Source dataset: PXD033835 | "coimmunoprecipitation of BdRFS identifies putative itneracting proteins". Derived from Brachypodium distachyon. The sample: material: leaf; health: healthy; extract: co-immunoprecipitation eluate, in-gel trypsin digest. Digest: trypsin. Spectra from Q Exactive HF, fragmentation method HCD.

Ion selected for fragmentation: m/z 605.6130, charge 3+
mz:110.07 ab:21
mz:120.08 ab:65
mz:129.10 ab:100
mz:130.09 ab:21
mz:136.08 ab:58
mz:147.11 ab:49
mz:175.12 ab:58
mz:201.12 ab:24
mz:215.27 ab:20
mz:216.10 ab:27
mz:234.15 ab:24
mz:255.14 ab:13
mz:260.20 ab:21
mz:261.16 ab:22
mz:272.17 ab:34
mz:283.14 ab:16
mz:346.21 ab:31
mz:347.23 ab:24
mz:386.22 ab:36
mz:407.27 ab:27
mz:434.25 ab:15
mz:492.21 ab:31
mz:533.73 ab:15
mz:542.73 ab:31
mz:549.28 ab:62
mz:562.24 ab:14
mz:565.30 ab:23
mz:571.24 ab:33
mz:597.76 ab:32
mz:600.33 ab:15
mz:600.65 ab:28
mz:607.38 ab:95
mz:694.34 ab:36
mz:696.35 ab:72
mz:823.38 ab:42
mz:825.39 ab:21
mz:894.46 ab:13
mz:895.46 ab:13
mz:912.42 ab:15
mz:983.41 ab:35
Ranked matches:
#1 VEKGTN[+0.9840]GTDSEFYNPR, probability 0.75
Peak annotations:
  120.08 immonium F
  136.08 immonium Y
  175.12 y1
  201.12 a2
  255.14 y2-NH3
  272.17 y2
  386.22 y3
  549.28 y4
  696.35 y5
  825.39 y6
  912.42 y7